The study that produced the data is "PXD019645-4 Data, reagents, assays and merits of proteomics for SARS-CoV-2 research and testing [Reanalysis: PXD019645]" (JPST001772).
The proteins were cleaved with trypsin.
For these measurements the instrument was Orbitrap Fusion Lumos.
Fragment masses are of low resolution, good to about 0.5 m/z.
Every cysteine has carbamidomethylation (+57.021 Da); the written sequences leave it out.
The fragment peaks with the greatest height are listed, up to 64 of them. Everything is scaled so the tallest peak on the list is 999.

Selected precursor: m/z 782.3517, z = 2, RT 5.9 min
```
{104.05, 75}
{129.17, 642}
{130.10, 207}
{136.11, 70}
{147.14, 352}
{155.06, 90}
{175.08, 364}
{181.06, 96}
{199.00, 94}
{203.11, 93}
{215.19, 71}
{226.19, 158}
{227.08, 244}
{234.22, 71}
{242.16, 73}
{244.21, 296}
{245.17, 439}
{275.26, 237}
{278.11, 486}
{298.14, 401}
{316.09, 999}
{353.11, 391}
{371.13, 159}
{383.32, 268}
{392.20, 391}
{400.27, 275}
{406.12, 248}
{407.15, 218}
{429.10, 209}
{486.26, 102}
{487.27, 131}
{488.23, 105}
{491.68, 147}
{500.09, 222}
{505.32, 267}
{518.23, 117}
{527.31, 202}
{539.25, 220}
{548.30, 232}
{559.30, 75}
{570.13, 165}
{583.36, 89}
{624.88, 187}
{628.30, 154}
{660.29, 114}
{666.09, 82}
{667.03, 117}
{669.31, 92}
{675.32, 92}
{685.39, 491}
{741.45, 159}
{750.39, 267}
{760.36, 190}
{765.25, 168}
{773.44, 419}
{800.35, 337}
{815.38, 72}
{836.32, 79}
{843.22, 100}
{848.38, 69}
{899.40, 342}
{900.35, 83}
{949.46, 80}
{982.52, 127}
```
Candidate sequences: {"EDAMAM(ox)VDHCLKK": 0.99}
Modifications: oxidation on M6
Error: -0.2 ppm
Intensity explained: 46%
Bond coverage: 10 of 12
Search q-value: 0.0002
Interpreted peaks: 316.09 -> b3, 129.17 -> y1-H2O, 685.39 -> y5, 245.17 -> b2, 773.44 -> precursor-H2O 2+, 298.14 -> b3-H2O, 147.14 -> y1, 899.40 -> y7, 800.35 -> y6, 227.08 -> b2-H2O, 275.26 -> y2, 548.30 -> y4, 500.09 -> b5-H2O, 429.10 -> b4-H2O, 624.88 -> y10 2+, 518.23 -> b5, 660.29 -> y11 2+, 900.35 -> y7 isotope, 104.05 -> immonium M, 559.30 -> y9 2+